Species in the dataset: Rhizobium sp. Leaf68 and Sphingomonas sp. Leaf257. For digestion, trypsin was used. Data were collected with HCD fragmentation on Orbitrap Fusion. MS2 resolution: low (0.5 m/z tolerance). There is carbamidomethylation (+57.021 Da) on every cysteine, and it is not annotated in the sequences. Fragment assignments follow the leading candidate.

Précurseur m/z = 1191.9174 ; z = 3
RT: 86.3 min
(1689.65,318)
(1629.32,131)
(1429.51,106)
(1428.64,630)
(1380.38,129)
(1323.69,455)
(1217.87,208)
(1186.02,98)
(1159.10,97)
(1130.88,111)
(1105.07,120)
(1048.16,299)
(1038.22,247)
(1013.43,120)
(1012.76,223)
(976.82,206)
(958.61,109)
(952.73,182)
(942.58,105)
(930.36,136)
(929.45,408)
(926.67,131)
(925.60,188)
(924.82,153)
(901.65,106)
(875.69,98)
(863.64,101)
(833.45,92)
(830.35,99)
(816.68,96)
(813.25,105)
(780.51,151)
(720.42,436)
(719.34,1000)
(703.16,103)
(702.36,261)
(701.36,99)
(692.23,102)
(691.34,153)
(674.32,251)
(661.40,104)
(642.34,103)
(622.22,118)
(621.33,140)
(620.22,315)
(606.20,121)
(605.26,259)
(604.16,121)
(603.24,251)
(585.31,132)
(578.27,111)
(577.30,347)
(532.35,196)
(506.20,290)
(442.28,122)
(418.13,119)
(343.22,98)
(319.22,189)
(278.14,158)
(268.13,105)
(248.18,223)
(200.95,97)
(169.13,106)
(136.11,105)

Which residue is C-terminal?
That is lysine (K).

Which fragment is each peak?
136.11,Imm-Y
169.13,a2
248.18,y2
319.22,y3
442.28,b5
532.35,y5
577.30,a6
605.26,b6
606.20,b6 13C
661.40,y6
691.34,a7
701.36,b7-H2O
702.36,b7-NH3
719.34,b7
720.42,b7 13C
833.45,y8
863.64,y17^2
929.45,b9
930.36,b9 13C
952.73,y28^3
1012.76,y20^2
1048.16,y21^2
1159.10,y34^3
1186.02,p-H2O^3
1217.87,y24^2
1428.64,y28^2
1689.65,y33^2

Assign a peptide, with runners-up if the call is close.
VPMGGYNPLPNPELAAARPGAYMGMGQTAENVATK [almost certain, 99%]

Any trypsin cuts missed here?
The peptide contains none.

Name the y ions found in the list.
y2, y3, y5, y6, y8, y17, y20, y21, y24, y28, y33 and y34.